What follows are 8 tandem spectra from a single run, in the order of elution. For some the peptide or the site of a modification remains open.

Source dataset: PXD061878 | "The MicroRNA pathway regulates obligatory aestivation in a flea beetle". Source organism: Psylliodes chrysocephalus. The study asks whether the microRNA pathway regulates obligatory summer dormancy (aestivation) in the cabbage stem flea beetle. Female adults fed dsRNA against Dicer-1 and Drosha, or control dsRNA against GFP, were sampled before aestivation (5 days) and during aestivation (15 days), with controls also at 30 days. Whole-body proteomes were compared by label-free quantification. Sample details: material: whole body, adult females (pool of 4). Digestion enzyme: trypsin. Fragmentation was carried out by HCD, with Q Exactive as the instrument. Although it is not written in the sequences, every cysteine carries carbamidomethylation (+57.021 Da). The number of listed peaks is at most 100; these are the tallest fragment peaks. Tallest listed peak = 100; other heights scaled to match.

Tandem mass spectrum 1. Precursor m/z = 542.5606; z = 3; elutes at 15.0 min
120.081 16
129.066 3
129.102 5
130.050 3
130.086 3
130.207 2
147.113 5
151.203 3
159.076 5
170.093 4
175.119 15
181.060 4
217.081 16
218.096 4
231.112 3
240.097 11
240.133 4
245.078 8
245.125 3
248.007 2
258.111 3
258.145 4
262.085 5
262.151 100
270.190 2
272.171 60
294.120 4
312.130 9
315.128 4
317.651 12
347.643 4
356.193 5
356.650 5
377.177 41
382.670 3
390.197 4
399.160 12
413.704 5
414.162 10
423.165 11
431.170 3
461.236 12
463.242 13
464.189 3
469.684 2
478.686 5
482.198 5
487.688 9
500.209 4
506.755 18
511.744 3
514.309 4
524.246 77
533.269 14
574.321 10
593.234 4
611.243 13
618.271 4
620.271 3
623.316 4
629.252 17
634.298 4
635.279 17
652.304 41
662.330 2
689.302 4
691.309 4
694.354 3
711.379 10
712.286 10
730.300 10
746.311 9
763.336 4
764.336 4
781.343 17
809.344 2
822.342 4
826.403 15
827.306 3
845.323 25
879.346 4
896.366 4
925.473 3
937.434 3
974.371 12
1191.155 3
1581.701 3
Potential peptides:
* SSHSTETDEQFDSR (near certain)
Molecular formula: C64H96N20O30; Mass error: -0.1 ppm; Share of listed intensity explained: 64%; Bond coverage: 11 of 13; Source protein: Cytochrome c oxidase subunit 5A, mitochondrial (PSYICH_LOCUS12015, A0A9P0GJI6)
Assigned peaks:
- 175.119: y1
- 262.151: y2
- 377.177: y3
- 524.246: y4
- 652.304: y5
- 781.343: y6
- 896.366: y7
- 312.130: b3
- 399.160: b4
- 500.209: b5
- 629.252: b6
- 315.128: b6^2
- 730.300: b7
- 845.323: b8
- 423.165: b8^2
- 974.371: b9
- 487.688: b9^2
- 245.125: y2-NH3
- 634.298: y5-H2O
- 635.279: y5-NH3
- 317.651: y5-H2O^2
- 763.336: y6-H2O
- 879.346: y7-NH3
- 294.120: b3-H2O
- 482.198: b5-H2O
- 611.243: b6-H2O
- 712.286: b7-H2O
- 356.650: b7-H2O^2
- 414.162: b8-H2O^2
- 478.686: b9-H2O^2
- 217.081: internal TD
- 240.097: internal EQ-H2O
- 245.078: internal DE
- 258.111: internal EQ
- 120.081: F immonium

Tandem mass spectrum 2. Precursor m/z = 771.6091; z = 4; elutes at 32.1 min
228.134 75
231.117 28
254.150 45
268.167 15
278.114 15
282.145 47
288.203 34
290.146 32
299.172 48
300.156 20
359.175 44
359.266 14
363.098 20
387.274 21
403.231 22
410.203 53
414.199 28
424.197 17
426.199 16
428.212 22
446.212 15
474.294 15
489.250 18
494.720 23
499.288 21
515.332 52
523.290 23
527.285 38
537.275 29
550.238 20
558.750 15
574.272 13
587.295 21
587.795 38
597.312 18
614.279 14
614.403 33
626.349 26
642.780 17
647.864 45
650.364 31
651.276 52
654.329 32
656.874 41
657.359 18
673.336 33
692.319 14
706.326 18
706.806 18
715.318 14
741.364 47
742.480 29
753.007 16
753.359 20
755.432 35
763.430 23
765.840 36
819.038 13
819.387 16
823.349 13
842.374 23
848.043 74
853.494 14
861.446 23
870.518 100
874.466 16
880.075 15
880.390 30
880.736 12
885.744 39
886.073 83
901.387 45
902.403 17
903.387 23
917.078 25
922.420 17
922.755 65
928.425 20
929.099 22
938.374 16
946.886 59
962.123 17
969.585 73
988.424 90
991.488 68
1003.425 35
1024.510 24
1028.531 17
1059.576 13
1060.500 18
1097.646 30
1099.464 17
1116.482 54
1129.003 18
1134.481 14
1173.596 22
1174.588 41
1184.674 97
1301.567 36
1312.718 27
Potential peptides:
* EAVQLSAQHLISCDTQGQQSCSGGHLDR as its M+1 isotope (near certain)
Molecular formula: C123H200N42O47S2; Share of listed intensity explained: 39%; Bond coverage: 18 of 27; Source protein: SMB domain-containing protein (PSYICH_LOCUS1891, A0A9P0CIX3)
Assigned peaks:
- 290.146: y2
- 403.231: y3
- 597.312: y5
- 654.329: y6
- 741.364: y7
- 901.387: y8
- 988.424: y9
- 494.720: y9^2
- 1116.482: y10
- 558.750: y10^2
- 1301.567: y12
- 651.276: y12^2
- 715.318: y13^2
- 765.840: y14^2
- 823.349: y15^2
- 946.886: y17^2
- 1003.425: y18^2
- 819.038: y22^3
- 848.043: y23^3
- 885.744: y24^3
- 928.425: y25^3
- 300.156: b3
- 428.212: b4
- 1099.464: y10-NH3
- 550.238: y10-NH3^2
- 642.780: y12-NH3^2
- 706.806: y13-NH3^2
- 938.374: y17-NH3^2
- 282.145: b3-H2O
- 410.203: b4-H2O
- 523.290: b5-H2O
- 1059.576: b10-H2O
- 299.172: internal AVQ
- 363.098: internal SCD
- 424.197: internal SAQH
- 886.073: y24^3 iso1

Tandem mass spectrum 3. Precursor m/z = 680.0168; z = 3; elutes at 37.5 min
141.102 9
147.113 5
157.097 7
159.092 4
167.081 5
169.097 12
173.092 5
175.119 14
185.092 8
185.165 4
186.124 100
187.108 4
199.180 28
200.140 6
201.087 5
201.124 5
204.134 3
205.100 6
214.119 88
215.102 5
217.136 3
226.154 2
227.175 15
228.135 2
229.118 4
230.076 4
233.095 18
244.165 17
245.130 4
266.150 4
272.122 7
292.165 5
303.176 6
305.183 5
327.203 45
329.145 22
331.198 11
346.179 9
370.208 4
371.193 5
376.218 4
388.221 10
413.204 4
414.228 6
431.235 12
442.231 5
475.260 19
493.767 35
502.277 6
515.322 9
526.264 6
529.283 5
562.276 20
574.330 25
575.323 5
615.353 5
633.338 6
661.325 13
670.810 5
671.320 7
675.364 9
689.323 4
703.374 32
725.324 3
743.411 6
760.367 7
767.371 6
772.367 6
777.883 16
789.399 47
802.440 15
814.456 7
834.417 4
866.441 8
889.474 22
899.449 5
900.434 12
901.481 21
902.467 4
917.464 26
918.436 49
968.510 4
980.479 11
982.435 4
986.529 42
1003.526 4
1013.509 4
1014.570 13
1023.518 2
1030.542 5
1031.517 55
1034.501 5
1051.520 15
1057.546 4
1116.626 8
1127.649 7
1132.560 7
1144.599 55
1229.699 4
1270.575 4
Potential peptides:
* KYPFSGSVNAPSVEVSNVR as its M+1 isotope (near certain)
Molecular formula: C90H141N25O29; Share of listed intensity explained: 21%; Bond coverage: 11 of 18; Source protein: PDZ and LIM domain protein Zasp (PSYICH_LOCUS8488, A0A9P0CZ39)
Assigned peaks:
- 175.119: y1
- 475.260: y4
- 574.330: y5
- 703.374: y6
- 802.440: y7
- 889.474: y8
- 986.529: y9
- 493.767: y9^2
- 529.283: y10^2
- 292.165: b2
- 767.371: b7
- 866.441: b8
- 980.479: b9
- 1051.520: b10
- 526.264: b10^2
- 968.510: y9-H2O
- 1034.501: b10-NH3
- 1023.518: a10
- 413.204: internal PSVE

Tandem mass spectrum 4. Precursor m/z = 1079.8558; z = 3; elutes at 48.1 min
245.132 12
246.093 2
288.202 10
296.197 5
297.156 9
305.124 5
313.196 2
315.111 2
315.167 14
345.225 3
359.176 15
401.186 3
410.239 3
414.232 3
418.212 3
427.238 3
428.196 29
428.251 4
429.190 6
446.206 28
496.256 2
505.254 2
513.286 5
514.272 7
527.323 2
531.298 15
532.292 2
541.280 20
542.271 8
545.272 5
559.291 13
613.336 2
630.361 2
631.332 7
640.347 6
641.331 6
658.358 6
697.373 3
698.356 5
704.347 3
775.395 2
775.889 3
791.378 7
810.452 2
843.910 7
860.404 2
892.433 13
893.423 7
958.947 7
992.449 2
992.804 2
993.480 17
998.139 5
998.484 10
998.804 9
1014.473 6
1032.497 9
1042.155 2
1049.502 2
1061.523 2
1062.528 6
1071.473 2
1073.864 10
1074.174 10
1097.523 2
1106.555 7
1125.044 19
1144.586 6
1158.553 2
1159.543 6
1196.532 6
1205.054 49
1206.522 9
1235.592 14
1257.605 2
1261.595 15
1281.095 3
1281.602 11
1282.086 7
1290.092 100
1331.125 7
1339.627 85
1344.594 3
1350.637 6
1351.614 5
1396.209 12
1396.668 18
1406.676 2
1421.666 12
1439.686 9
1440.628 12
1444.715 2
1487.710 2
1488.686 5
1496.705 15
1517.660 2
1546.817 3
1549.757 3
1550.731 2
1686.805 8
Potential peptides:
* LMNSIVGICGQFTEHKADELTTSQACVAR as its M+1 isotope (near certain)
Molecular formula: C135H222N40O46S3; Share of listed intensity explained: 74%; Bond coverage: 23 of 28; Source protein: Vitellogenin (PSYICH_LOCUS4678, A0A9P0GB72)
Assigned peaks:
- 345.225: y3
- 505.254: y4
- 704.347: y6
- 791.378: y7
- 892.433: y8
- 993.480: y9
- 1106.555: y10
- 1235.592: y11
- 1350.637: y12
- 1549.757: y14
- 775.395: y14^2
- 1686.805: y15
- 843.910: y15^2
- 958.947: y17^2
- 1032.497: y18^2
- 1125.044: y20^2
- 1205.054: y21^2
- 1261.595: y22^2
- 1290.092: y23^2
- 1339.627: y24^2
- 1439.686: y26^2
- 1496.705: y27^2
- 998.139: y27^3
- 245.132: b2
- 359.176: b3
- 446.206: b4
- 559.291: b5
- 658.358: b6
- 1421.666: b13
- 1550.731: b14
- 1331.125: b24^2
- 545.272: y10-NH3^2
- 1196.532: y21-NH3^2
- 1281.095: y23-H2O^2
- 1281.602: y23-NH3^2
- 428.196: b4-H2O
- 541.280: b5-H2O
- 542.271: b5-NH3
- 640.347: b6-H2O
- 641.331: b6-NH3
- 697.373: b7-H2O
- 698.356: b7-NH3
- 810.452: b8-H2O
- 1487.710: b27-NH3^2
- 418.212: a4
- 531.298: a5
- 630.361: a6
- 1073.864: p-NH3^3
- 246.093: internal MN
- 297.156: internal NSI-H2O
- 315.167: internal NSI
- 414.232: internal NSIV

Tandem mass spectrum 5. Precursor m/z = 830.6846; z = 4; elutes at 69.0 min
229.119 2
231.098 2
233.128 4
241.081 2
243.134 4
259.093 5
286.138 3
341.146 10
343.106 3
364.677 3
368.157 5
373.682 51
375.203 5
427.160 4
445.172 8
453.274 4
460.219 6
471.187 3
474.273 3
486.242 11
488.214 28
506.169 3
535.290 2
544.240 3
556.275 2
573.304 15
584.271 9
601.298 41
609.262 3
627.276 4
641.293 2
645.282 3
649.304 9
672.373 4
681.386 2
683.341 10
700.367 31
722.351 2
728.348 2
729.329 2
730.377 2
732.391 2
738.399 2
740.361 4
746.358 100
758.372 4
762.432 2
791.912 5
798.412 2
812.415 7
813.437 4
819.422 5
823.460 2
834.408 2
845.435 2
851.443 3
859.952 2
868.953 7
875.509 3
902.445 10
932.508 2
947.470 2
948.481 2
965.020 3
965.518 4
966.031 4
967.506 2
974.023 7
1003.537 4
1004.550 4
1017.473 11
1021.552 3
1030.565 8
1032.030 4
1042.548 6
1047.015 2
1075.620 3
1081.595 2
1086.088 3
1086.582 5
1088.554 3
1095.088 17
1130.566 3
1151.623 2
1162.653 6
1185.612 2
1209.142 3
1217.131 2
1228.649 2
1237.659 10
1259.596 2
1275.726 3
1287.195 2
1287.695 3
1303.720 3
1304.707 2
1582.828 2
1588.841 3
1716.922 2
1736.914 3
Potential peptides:
* EEWVTLKPTTPFGHLPILEIDGVPYSHSR as its M+1 isotope (near certain)
Molecular formula: C154H232N38O44; Share of listed intensity explained: 63%; Bond coverage: 18 of 28; Source protein: glutathione transferase (PSYICH_LOCUS2825, A0A9P0CIJ5)
Assigned peaks:
- 486.242: y4
- 649.304: y5
- 746.358: y6
- 373.682: y6^2
- 845.435: y7
- 902.445: y8
- 1017.473: y9
- 1130.566: y10
- 1259.596: y11
- 1582.828: y14
- 791.912: y14^2
- 1217.131: y22^2
- 259.093: b2
- 445.172: b3
- 544.240: b4
- 645.282: b5
- 758.372: b6
- 1185.612: b10
- 812.415: b14^2
- 1736.914: b15
- 868.953: b15^2
- 974.023: b17^2
- 1030.565: b18^2
- 1095.088: b19^2
- 1151.623: b20^2
- 1209.142: b21^2
- 1237.659: b22^2
- 1287.195: b23^2
- 728.348: y6-H2O
- 729.329: y6-NH3
- 364.677: y6-H2O^2
- 241.081: b2-H2O
- 427.160: b3-H2O
- 627.276: b5-H2O
- 740.361: b6-H2O
- 965.518: b8-H2O
- 859.952: b15-H2O^2
- 965.020: b17-H2O^2
- 1021.552: b18-H2O^2
- 1086.088: b19-H2O^2
- 1086.582: b19-NH3^2
- 1228.649: b22-H2O^2
- 231.098: a2
- 730.377: a6
- 229.119: internal ID
- 243.134: internal LE
- 286.138: internal IDG
- 453.274: internal PILE
- 601.298: internal PTTPFG
- 681.386: internal PILEID
- 1287.695: b23^2 iso1

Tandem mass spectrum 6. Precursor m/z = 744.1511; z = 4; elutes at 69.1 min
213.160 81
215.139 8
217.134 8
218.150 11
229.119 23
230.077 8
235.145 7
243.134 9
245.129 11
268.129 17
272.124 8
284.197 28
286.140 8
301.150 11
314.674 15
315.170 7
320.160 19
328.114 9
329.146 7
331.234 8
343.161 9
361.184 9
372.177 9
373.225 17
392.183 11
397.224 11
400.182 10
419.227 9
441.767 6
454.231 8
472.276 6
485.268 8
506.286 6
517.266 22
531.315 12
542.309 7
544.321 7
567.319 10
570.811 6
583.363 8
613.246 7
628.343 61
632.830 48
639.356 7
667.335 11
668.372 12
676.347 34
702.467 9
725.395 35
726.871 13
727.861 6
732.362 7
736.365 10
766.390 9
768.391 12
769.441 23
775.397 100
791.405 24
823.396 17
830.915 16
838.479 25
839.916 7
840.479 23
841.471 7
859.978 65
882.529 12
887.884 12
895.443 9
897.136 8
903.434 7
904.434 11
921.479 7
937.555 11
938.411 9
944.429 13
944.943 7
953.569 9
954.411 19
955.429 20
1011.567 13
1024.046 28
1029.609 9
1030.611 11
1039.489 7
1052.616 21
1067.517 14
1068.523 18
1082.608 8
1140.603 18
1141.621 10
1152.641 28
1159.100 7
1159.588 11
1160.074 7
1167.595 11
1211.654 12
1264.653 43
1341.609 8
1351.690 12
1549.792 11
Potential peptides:
* VLAPFKPLWIEEPTSPDDVLGHAEIAK as its M+1 isotope (near certain)
Molecular formula: C139H214N32O40; Share of listed intensity explained: 49%; Bond coverage: 17 of 26; Source protein: Mitochondrial enolase superfamily member 1 (PSYICH_LOCUS1405, A0A9P0G2T3)
Assigned peaks:
- 218.150: y2
- 331.234: y3
- 531.315: y5
- 668.372: y6
- 725.395: y7
- 838.479: y8
- 937.555: y9
- 1167.595: y11
- 1264.653: y12
- 632.830: y12^2
- 1351.690: y13
- 676.347: y13^2
- 726.871: y14^2
- 1549.792: y15
- 775.397: y15^2
- 517.266: y15^3
- 839.916: y16^2
- 904.434: y17^2
- 1159.100: y21^2
- 897.136: y24^3
- 213.160: b2
- 284.197: b3
- 583.363: b10^2
- 667.335: y13-H2O^2
- 766.390: y15-H2O^2
- 830.915: y16-H2O^2
- 895.443: y17-H2O^2
- 215.139: internal IE-CO
- 217.134: internal PF-CO
- 243.134: internal IE
- 245.129: internal PF
- 268.129: internal PTS-H2O
- 286.140: internal PTS
- 328.114: internal PDD
- 372.177: internal IEE
- 373.225: internal PFK
- 397.224: internal PLW
- 613.246: internal PTSPDD
- 768.391: internal PLWIEE
- 769.441: internal PFKPLW

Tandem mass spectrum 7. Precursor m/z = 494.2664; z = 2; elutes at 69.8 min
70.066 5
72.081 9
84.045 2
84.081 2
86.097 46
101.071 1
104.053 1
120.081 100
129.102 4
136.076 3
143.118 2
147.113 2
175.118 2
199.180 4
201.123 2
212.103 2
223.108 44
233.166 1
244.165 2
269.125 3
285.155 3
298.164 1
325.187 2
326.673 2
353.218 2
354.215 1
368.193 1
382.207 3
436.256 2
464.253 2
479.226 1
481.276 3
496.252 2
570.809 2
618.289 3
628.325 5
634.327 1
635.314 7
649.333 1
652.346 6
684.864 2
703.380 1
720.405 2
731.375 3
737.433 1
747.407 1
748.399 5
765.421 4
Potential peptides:
* VGPNLNGLFG (likely)
Assigned peaks:
- 223.108: y2
- 368.193: b4
- 481.276: b5
- 652.346: b7
- 765.421: b8
- 464.253: b5-NH3
- 634.327: b7-H2O
- 635.314: b7-NH3
- 747.407: b8-H2O
- 748.399: b8-NH3
- 129.102: a2
- 737.433: a8
- 212.103: internal PN
- 269.125: internal GPN
- 285.155: internal LNG
- 325.187: internal PNL
- 382.207: internal GPNL
- 496.252: internal PNLNG
- 70.066: P immonium
- 72.081: V immonium
- 86.097: L/I immonium
- 120.081: F immonium

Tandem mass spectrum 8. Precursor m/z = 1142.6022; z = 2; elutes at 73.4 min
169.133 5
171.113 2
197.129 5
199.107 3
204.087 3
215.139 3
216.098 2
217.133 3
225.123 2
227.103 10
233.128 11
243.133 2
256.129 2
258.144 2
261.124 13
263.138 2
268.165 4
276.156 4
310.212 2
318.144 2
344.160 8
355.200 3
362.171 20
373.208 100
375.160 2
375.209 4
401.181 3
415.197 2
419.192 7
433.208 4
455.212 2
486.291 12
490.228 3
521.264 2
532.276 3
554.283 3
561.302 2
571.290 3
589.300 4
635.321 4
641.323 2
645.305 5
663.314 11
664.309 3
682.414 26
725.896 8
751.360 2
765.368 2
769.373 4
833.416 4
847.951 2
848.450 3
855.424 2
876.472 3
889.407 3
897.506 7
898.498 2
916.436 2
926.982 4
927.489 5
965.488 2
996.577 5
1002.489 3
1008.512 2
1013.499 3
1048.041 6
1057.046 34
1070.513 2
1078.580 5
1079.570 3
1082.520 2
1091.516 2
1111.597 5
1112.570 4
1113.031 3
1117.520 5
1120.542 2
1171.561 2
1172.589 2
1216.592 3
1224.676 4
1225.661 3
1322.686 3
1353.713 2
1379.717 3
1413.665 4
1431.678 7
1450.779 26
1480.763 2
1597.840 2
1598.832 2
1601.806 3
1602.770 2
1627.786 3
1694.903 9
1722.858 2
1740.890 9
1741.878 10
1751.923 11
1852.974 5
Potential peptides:
* AVPYTGPFPELDVSQPVIPEK as its M+1 isotope (near certain)
Molecular formula: C107H163N23O32; Share of listed intensity explained: 74%; Bond coverage: 16 of 20; Source protein: Acetyl-CoA carboxylase (PSYICH_LOCUS350, A0A9P0CJ11)
Assigned peaks:
- 276.156: y2
- 373.208: y3
- 486.291: y4
- 682.414: y6
- 897.506: y8
- 996.577: y9
- 1111.597: y10
- 1224.676: y11
- 1353.713: y12
- 1450.779: y13
- 725.896: y13^2
- 1597.840: y14
- 1694.903: y15
- 847.951: y15^2
- 1751.923: y16
- 876.472: y16^2
- 1852.974: y17
- 926.982: y17^2
- 1008.512: y18^2
- 1057.046: y19^2
- 171.113: b2
- 268.165: b3
- 532.276: b5
- 589.300: b6
- 833.416: b8
- 1172.589: b11
- 1601.806: b15
- 258.144: y2-H2O
- 355.200: y3-H2O
- 1048.041: y19-H2O^2
- 571.290: b6-H2O
- 561.302: a6
- 169.133: internal VP-CO
- 197.129: internal VP
- 199.107: internal PE-CO
- 215.139: internal EL-CO
- 216.098: internal SQ
- 225.123: internal EL-H2O
- 227.103: internal PE
- 233.128: internal PY-CO
- 243.133: internal EL
- 256.129: internal TGP
- 261.124: internal PY
- 310.212: internal PVI
- 344.160: internal PYT-H2O
- 362.171: internal PYT
- 419.192: internal PYTG
- 455.212: internal PELD
- 554.283: internal PELDV
- 663.314: internal PYTGPF
- 848.450: y15^2 iso1
- 927.489: y17^2 iso1
- 1598.832: y14 iso1